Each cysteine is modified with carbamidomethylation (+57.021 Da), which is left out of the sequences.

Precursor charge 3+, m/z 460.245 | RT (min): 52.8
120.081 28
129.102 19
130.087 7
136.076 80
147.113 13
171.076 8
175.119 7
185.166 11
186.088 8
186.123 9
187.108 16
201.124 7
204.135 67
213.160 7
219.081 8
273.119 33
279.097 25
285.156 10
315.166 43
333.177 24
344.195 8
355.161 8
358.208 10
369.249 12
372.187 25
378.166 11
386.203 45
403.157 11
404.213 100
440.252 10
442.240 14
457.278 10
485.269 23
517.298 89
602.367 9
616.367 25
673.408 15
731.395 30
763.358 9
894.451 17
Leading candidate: ISNAVYDVIAEGK
Certainty: very high, 99%
Elemental formula: C61H99N15O21 | Intensity explained: 85% | Backbone bonds with an ion: 11 of 12 | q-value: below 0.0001 | Precursor neutral mass: 1377.713 Da | Stretches of unproven order: I1-S2
Peaks accounted for: y1-H2O at 129.102; y1-NH3 at 130.087; immonium Y at 136.076; y1 at 147.113; int VI-CO at 185.166; int NA at 186.088; y2-H2O at 186.123; y2-NH3 at 187.108; b2 at 201.124; y2 at 204.135; int VI at 213.160; int SNA at 273.119; int YD at 279.097; int NAV at 285.156; b3 at 315.166; y3 at 333.177; a4 at 358.208; int SNAV at 372.187; int VYD at 378.166; b4 at 386.203; y4 at 404.213; a5 at 457.278; b5 at 485.269; y5 at 517.298; y6 at 616.367; y7 at 731.395; b7 at 763.358; y8 at 894.451

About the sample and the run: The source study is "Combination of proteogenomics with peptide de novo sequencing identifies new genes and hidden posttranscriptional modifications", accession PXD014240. Source organism: Sordaria macrospora. Conditions of this sample: strain: R19027 (wild type); genotype: wild type; genome: PRJNA391581; material: mycelium; time: 7 days; medium: BMM liquid medium; method: trypsin digestion, pH 8. Digest: trypsin.